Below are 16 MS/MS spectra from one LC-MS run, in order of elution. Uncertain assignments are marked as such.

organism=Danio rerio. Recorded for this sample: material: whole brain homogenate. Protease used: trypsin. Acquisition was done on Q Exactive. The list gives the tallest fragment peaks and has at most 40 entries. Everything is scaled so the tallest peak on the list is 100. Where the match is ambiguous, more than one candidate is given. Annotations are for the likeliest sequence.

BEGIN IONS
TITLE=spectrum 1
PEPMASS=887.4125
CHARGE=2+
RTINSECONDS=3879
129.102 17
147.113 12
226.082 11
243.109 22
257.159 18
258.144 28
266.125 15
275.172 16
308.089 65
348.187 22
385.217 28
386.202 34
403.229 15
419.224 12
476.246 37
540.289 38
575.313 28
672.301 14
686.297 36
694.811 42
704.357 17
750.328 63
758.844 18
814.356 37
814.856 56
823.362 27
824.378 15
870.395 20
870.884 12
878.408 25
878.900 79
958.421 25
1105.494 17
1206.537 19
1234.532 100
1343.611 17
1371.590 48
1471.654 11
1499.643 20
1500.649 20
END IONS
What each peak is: y1-18 129.102; y1 147.113; b2-17 226.082; b2 243.109; y2-18 257.159; y2-17 258.144; int. HQ 266.125; y2 275.172; y3-18 385.217; y3-17 386.202; y3 403.229; y4 540.289; b11(2+) 686.297; b12(2+) 750.328; b13(2+) 814.356; b13(2+) 13C 814.856; precursor-18(2+) 878.408; precursor-17(2+) 878.900; b8 958.421; b9 1105.494; a10 1206.537; b10 1234.532; b11 1371.590; a12 1471.654; b12 1499.643; b12 13C 1500.649
Putative peptide: NQTAEREEFEHQQK 99%
Protein: Heat shock cognate 71 kDa protein (hspa8, Q90473)
Residues: 584-597
Neutral mass: 1772.810 Da

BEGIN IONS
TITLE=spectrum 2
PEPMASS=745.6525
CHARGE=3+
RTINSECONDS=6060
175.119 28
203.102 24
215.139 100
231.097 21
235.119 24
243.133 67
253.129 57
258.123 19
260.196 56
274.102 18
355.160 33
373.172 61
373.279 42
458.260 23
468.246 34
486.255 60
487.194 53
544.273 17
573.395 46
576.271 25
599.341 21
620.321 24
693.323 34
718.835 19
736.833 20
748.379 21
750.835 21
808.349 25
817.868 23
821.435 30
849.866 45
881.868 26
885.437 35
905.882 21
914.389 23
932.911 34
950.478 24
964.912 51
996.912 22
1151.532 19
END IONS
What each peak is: y1 175.119; a2 215.139; b2 243.133; int. DAYH 487.194; y9-64(2+) 544.273; y9(2+) 576.271; y5 620.321; y11(2+) 693.323; y12-64(2+) 718.835; y6 748.379; y12(2+) 750.835; y13(2+) 808.349; y7-64 821.435; y14-64(2+) 849.866; y14(2+) 881.868; y7 885.437; y8-64 950.478; y16-64(2+) 964.912; y16(2+) 996.912; y9 1151.532
Putative peptide: LETEM[Oxidation]DDAYHEHQANM[Oxidation]LR 99%
Protein: Splicing factor, proline- and glutamine-rich (sfpq, A0A8M1PEX4)
Residues: 461-478
Neutral mass: 2233.936 Da

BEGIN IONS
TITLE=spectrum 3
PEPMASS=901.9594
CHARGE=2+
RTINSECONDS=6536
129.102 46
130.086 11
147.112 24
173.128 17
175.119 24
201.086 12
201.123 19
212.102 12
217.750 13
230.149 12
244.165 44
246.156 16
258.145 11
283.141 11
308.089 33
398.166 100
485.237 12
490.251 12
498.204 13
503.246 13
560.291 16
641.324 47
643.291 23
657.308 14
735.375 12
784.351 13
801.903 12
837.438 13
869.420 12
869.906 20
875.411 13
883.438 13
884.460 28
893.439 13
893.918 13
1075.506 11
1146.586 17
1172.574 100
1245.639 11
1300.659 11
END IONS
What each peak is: y1-18 129.102; y1-17 130.086; y1 147.112; a2 173.128; b2 201.123; y2-18 258.145; b5-18 485.237; b5 503.246; b12-18(2+) 641.324; y14(2+) 801.903; y7 875.411; precursor-17(2+) 893.439; y9 1075.506; y10 1172.574; y11 1300.659
Putative peptide: SLSNTKPTVNEQDLEK 90%
Protein: Vacuolar protein sorting-associated protein 4B isoform X1 (vps4b, A0AC58GK36)
Residues: 535-550
Neutral mass: 1801.904 Da

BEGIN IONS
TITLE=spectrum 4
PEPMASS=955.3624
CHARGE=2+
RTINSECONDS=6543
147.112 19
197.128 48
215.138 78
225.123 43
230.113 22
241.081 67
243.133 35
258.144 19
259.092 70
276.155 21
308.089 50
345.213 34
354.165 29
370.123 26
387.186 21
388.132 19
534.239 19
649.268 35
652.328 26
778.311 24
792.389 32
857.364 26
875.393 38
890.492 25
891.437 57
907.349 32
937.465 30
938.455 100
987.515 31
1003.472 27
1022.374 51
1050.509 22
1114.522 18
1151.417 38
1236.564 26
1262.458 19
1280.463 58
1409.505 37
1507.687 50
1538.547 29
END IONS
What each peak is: y1 147.112; a2 215.138; b2-18 225.123; int. EE-18 241.081; b2 243.133; y2-18 258.144; int. EE 259.092; y2 276.155; b3-18 354.165; int. EEE-18 370.123; y3-18 387.186; int. EEE 388.132; y4 534.239; y5 649.268; y6 778.311; y7 907.349; y8 1022.374; y9 1151.417; y10-18 1262.458; y10 1280.463; y11 1409.505; y12 1538.547
Putative peptide: ELEEEEEDEEDEEEK 99%
Protein: Uncharacterized protein trdn isoform X1 (trdn, A0AB32TCM8)
Residues: 246-260
Neutral mass: 1908.710 Da

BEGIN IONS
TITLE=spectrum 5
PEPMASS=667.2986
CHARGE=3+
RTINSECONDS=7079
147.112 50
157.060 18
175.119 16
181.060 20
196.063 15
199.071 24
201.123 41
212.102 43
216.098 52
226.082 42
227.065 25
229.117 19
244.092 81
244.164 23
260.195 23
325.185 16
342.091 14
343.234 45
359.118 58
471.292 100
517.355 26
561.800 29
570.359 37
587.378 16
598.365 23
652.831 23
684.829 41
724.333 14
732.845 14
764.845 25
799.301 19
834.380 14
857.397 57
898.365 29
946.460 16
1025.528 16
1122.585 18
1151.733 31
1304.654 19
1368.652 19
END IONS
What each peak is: y1 147.112; int. DI-28 201.123; int. PN 212.102; a2 216.098; b2-18 226.082; b2-17 227.065; int. DI 229.117; b2 244.092; y2 260.195; int. PNI 325.185; b3-17 342.091; b3 359.118; y4 471.292; y5 570.359; y12-64(2+) 652.831; y12(2+) 684.829; y13-64(2+) 732.845; y13(2+) 764.845; y8 946.460; y12-64 1304.654; y12 1368.652
Putative peptide: NEDIC[Carbamidomethyl]PSTHNM[Oxidation]DVPNIK 99%
Protein: Eukaryotic translation initiation factor 5A-2 isoform X1 (eif5a2, A0AC58GMW1)
Residues: 70-86
Neutral mass: 1998.874 Da

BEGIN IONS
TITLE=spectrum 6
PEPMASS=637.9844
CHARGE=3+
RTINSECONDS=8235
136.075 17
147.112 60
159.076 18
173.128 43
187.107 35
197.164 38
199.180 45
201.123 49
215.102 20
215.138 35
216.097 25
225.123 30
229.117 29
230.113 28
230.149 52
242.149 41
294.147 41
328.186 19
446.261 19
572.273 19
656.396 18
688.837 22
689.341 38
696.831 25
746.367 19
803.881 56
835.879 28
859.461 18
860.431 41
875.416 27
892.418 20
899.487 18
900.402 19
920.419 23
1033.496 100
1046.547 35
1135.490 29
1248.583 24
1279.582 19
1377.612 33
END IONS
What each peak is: imm. Y 136.075; y1 147.112; y2-64 230.149; y2 294.147; b11(2+) 688.837; y13-64(2+) 803.881; y13(2+) 835.879; y14(2+) 892.418; y10-64 1279.582
Putative peptide: KIDVIDEERYDLEM[Oxidation]K 90%
Protein: Troponin I type 2a (Skeletal, fast), tandem duplicate 1 isoform X1 (tnni2a.1, A0AC58IV62)
Residues: 67-81
Neutral mass: 1910.931 Da
Apparently also in the isolation window: LQGTWNELADK, charge 2, m/z 637.82; its peaks: b2 242.149; y4 446.261; y6 689.341; y7 875.416; y9 1033.496

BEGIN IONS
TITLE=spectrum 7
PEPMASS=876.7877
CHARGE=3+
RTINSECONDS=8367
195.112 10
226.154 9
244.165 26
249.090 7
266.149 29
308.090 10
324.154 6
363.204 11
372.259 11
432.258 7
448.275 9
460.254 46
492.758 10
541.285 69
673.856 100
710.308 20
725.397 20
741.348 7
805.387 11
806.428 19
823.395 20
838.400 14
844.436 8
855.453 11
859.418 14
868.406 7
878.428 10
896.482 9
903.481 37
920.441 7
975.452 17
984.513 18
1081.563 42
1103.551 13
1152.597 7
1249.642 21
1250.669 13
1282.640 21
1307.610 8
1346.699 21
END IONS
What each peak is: int. PP 195.112; y2-18 226.154; y2 244.165; int. PPA 266.149; int. PPE 324.154; int. PPPA 363.204; y3 372.259; int. PPPPA 460.254; y11(2+) 492.758; y12(2+) 541.285; y15(2+) 673.856; b8 710.308; b9-18 805.387; y18(2+) 806.428; b9 823.395; y20(2+) 903.481; b10 920.441; y11 984.513; y12 1081.563; y13 1152.597; y14 1249.642; b14 1282.640; y15 1346.699
Putative peptide: GQSGGPPELPPPPAPPAPPGGSGAADKPK 90%
Protein: ATPase family AAA domain containing 3 (atad3, Q6NZU8)
Residues: 10-38
Neutral mass: 2627.341 Da

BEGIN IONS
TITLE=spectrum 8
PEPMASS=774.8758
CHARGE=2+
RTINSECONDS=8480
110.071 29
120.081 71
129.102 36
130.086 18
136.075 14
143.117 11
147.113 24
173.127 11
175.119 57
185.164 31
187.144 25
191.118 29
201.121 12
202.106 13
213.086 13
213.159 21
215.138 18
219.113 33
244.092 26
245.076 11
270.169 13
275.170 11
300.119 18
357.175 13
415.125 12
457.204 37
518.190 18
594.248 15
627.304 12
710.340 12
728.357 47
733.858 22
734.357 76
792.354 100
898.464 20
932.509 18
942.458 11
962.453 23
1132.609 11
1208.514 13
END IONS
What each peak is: y1-18 129.102; y1-17 130.086; y1 147.113; a2 185.164; b2 213.159; y2 275.170; int. LQD 357.175; int. PTGM[Oxidation]D 518.190; y5 594.248; y7-64 728.357; y7 792.354; y9 962.453; y11 1208.514
Putative peptide: VLQDMGLPTGM[Oxidation]DQK 99%
Neutral mass: 1547.737 Da

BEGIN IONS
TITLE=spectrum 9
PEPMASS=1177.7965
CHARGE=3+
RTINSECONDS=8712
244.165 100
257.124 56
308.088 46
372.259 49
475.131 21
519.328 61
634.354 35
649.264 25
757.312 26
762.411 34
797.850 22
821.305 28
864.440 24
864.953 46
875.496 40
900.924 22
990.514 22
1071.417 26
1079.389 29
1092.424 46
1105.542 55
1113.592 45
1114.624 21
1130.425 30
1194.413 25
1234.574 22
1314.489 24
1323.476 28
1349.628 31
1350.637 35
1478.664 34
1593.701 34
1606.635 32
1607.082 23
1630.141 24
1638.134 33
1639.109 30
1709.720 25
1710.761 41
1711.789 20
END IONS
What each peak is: y2 244.165; b2 257.124; y3 372.259; int. EDDD 475.131; y4 519.328; y5 634.354; int. PPM[Oxidation]SGY 649.264; y6 762.411; y7 875.496; y8 990.514; y28(3+) 1092.424; y9 1105.542; y10 1234.574; y11 1349.628; y11 13C 1350.637; y12 1478.664; y13 1593.701; y28(2+) 1638.134
Putative peptide: QQPPM[Oxidation]SGYGDEEDEEDDDEDEDDIQDFKPK 90%
Protein: Reticulon (rtn1a, Q4G5V7)
Residues: 164-193
Neutral mass: 3530.368 Da

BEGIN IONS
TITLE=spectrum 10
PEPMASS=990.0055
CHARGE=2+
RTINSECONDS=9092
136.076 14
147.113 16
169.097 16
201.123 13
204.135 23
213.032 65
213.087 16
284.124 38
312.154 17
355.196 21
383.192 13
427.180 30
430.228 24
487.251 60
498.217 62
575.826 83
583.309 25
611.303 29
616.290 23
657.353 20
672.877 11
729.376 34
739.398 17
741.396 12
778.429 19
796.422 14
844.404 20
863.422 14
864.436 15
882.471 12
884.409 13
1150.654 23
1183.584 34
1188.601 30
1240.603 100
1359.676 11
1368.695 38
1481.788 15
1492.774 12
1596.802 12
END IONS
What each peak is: y1 147.113; b2 169.097; y2 204.135; int. PD 213.087; b3 284.124; int. PDV 312.154; a4 355.196; b4 383.192; int. PDVD 427.180; y4 430.228; y5 487.251; b5 498.217; a6 583.309; b6 611.303; y6 616.290; y7 729.376; b7 739.398; y14(2+) 741.396; b8 796.422; y8 844.404; y11 1183.584; y12 1240.603; y13 1368.695; y14 1481.788; y15 1596.802
Putative peptide: APDVDIKGPEIDIEGPEGK 99%
Protein: AHNAK nucleoprotein (ahnak, F1QZ50)
Neutral mass: 1977.996 Da

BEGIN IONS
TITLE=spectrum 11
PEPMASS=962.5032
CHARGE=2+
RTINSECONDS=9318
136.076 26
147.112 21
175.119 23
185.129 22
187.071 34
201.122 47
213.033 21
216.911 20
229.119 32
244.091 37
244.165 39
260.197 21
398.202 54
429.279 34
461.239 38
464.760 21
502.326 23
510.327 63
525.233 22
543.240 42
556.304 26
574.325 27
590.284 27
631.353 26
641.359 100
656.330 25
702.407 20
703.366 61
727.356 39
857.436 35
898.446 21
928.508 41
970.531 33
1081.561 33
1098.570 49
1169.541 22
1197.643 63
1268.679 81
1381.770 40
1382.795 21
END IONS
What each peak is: y1 147.112; int. LA 185.129; b2 187.071; b3 244.091; y2 244.165; int. PDGK 398.202; y4 429.279; b6-18 525.233; b6 543.240; y6 641.359; b7 656.330; b8 727.356; y8 857.436; y9 970.531; y10-17 1081.561; y10 1098.570; y11 1197.643; y12 1268.679; y13 1381.770
Putative peptide: DAGEGLLAVQITDPDGKPK 99%
Protein: Filamin-A isoform X1 (flna, A0A8M3AYA1)
Residues: 1484-1502
Neutral mass: 1922.992 Da

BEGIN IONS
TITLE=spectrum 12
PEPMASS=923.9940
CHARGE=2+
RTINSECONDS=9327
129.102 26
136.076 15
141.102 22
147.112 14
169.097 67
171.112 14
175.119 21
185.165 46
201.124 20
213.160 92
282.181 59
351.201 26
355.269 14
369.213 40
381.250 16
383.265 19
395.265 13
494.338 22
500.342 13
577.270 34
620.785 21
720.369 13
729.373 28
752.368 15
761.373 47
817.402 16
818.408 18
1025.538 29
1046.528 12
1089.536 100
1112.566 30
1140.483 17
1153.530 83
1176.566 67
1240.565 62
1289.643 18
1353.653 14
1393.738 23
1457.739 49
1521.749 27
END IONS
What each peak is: y1 175.119; a2 185.165; b2 213.160; int. LPA 282.181; int. PALS 369.213; int. LLPA 395.265; b5 494.338; y10(2+) 577.270; y11(2+) 620.785; y14-64(2+) 729.373; y14-18(2+) 752.368; y14(2+) 761.373; y10-64 1089.536; y10 1153.530; y11-64 1176.566; y11 1240.565; y12-64 1289.643; y12 1353.653; y14-64 1457.739; y14 1521.749
Putative peptide: VLLPALSPTM[Oxidation]TM[Oxidation]GTVQR 90%
Protein: Acetyltransferase component of pyruvate dehydrogenase complex (dlat, Q804C3)
Residues: 221-237
Neutral mass: 1845.973 Da

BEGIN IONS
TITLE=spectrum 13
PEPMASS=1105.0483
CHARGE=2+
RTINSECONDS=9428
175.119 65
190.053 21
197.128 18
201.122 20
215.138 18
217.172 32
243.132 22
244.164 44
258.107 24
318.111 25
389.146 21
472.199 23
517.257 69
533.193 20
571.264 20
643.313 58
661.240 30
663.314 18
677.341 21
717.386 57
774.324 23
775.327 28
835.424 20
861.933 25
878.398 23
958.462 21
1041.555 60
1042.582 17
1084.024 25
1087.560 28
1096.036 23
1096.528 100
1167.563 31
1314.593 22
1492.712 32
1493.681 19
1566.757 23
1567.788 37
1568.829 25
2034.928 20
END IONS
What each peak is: y1 175.119; b7 643.313; y6 717.386; precursor-18(2+) 1096.036; precursor-17(2+) 1096.528; y10 1167.563; b16 1492.712; y15 1566.757
Putative peptide: RGTGGVDTAAVGSTFDISNLDR 60%
Neutral mass: 2208.082 Da

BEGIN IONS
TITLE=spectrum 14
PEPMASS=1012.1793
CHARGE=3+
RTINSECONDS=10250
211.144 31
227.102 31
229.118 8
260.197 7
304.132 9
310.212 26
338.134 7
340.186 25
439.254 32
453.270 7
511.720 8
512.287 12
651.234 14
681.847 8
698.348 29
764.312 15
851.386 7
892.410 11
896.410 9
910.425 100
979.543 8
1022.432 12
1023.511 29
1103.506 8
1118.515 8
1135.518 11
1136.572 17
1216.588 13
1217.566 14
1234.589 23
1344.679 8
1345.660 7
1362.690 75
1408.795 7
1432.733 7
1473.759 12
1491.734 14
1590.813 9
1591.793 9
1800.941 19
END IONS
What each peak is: int. PI 211.144; int. EP 227.102; int. VE 229.118; y2 260.197; b3-18 304.132; int. IVP 310.212; int. PEI 340.186; int. PIVE 439.254; int. PEIL 453.270; y4 512.287; int. PDGEHD 651.234; y12(2+) 681.847; y6 698.348; y8-18 892.410; y8 910.425; b9 1022.432; y9 1023.511; b10 1135.518; b11-18 1216.588; b11-17 1217.566; b11 1234.589; y12-18 1344.679; y12-17 1345.660; y12 1362.690; y13 1491.734; y14 1590.813; y16 1800.941
Putative peptide: YASIC[Carbamidomethyl]QQNGIVPIVEPEILPDGEHDLK 90%
Protein: Fructose-bisphosphate aldolase C-B (aldocb, Q8JH70)
Residues: 174-200
Neutral mass: 3033.516 Da

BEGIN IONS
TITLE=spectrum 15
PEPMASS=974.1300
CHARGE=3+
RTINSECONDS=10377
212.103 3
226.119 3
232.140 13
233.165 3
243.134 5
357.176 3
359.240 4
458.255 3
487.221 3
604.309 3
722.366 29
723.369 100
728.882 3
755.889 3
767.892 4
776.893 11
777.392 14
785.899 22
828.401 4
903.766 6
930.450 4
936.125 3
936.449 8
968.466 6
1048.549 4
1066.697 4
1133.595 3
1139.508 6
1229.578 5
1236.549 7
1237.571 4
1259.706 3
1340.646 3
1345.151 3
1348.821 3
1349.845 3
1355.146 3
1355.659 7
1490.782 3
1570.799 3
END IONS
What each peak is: b2 212.103; y2 232.140; y8(2+) 458.255; y14-18(2+) 776.893; y14-17(2+) 777.392; y14(2+) 785.899; y24(3+) 903.766; y25(3+) 936.125; precursor-17(3+) 968.466; b24(2+) 1345.151; y24(2+) 1355.146; y14 1570.799
Putative peptide: NPPGFAFVEFEDPRDATDAVRELDGR 60%
Neutral mass: 2919.368 Da

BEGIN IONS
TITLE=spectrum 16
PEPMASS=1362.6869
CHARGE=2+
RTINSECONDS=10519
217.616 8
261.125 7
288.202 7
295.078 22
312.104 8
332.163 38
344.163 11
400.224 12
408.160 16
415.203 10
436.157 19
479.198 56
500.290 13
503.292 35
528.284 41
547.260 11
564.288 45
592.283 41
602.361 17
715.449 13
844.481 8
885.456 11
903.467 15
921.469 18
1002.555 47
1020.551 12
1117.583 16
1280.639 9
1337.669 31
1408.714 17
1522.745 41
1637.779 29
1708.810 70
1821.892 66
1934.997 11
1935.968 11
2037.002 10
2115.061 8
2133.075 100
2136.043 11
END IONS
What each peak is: int. LM[Oxidation] 261.125; y2 288.202; int. M[Oxidation]M[Oxidation] 295.078; b3 332.163; int. LM[Oxidation]M[Oxidation] 408.160; b4-64 415.203; b4 479.198; y4 503.292; b5-64 528.284; a5 564.288; b5 592.283; y5 602.361; y6 715.449; y7 844.481; b8-18 885.456; b8 903.467; y9 1002.555; y10 1117.583; y11 1280.639; y12 1337.669; y13 1408.714; y14 1522.745; y15 1637.779; y16 1708.810; y17 1821.892; y20-18 2115.061; y20 2133.075
Putative peptide: ALM[Oxidation]M[Oxidation]LPTIIADNAGYDSAELVSQLR 99%
Protein: T-complex protein 1 subunit beta (cct2, Q6PBW6)
Residues: 442-466
Neutral mass: 2723.359 Da